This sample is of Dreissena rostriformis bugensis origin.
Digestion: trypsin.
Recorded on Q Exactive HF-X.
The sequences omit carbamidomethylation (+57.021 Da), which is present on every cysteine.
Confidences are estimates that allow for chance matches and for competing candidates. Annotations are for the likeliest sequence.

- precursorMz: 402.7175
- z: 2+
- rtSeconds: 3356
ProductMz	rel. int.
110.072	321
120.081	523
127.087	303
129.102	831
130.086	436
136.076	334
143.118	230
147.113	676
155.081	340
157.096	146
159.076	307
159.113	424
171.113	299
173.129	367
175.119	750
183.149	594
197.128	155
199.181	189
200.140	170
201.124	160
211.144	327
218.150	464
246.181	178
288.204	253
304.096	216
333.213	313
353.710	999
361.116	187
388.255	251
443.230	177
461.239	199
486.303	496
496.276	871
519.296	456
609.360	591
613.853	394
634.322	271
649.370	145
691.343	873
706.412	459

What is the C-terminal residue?
K = lysine.

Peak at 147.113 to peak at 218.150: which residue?
The gap comes to 71.037. The residue that fits is alanine (A), residue mass 71.037.

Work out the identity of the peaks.
| m/z | ion |
|---|---|
| 129.102 | y1-H2O |
| 130.086 | y1-NH3 |
| 143.118 | a2 |
| 147.113 | y1 |
| 171.113 | b2 |
| 200.140 | y2-H2O |
| 201.124 | y2-NH3 |
| 218.150 | y2 |
| 304.096 | internal-GDM |
| 361.116 | internal-GDMG |
| 388.255 | y4 |
| 519.296 | y5 |
| 634.322 | y6 |
| 691.343 | y7 |

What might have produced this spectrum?
LGDMGLAK (99%)

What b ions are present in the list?
b2.